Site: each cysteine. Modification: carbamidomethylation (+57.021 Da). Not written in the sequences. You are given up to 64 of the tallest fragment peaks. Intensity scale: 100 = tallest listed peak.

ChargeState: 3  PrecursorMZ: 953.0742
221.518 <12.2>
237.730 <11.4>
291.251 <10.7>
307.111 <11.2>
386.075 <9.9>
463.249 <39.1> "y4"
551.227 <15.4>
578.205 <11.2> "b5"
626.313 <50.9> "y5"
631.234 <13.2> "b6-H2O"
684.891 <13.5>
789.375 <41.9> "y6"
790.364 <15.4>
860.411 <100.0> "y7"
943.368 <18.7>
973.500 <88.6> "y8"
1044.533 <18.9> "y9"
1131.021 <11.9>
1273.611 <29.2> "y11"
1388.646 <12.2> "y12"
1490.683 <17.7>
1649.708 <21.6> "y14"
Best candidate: QMSCAAGTTQTACTDDNALAYYNTTK
Confidence: 90%
Calculated mass: 2856.2001 Da | Cleavages seen: 10 of 25 | Observed mass: 2856.201 Da

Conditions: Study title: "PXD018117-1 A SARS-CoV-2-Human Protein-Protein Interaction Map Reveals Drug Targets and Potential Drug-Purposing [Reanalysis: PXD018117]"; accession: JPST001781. Affinity-purification mass spectrometry was used to map physical interactions between 26 SARS-CoV-2 proteins, used as baits, and human host proteins in cultured human cells, to find druggable host factors. The protein sample was treated with trypsin for digestion. Instrument | Q Exactive Plus.